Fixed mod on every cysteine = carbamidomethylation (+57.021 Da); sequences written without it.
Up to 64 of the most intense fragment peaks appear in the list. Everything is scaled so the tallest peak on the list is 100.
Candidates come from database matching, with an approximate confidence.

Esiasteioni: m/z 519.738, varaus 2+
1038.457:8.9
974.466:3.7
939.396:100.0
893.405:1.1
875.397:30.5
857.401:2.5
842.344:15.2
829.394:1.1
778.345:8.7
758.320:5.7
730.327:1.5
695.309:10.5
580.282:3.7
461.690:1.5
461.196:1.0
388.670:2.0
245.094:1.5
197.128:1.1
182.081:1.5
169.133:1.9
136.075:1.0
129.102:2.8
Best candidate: VPM[Oxidation]DGRNAY
Match probability: 99%
Modified residues: oxidation on M3; Matched intensity: 86%; Neutral mass: 1037.461 Da; Order not shown by the fragments: G5-A8
Peaks accounted for: 136.075 is Imm-Y, 169.133 is a2, 182.081 is y1, 197.128 is b2, 245.094 is internal PM[Oxidation], 461.196 is y8-18^2+, 461.690 is y8-17^2+, 580.282 is y5, 695.309 is y6, 778.345 is y7-64, 842.344 is y7, 875.397 is y8-64, 939.396 is y8

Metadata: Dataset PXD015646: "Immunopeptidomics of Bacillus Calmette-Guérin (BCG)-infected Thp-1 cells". Recorded for this sample: organism: Homo sapiens infected with Mycobacterium bovis BCG; strain: THP-1; material: macrophage-like cells (PMA-differentiated); treatment: infection with BCG-GFP; extract: HLA class I-bound peptides (W6/32 immunoprecipitation); fraction: pooled odd HPLC fractions. The spectra come from peptides that were not subjected to protease digestion. Run on Orbitrap Fusion Lumos.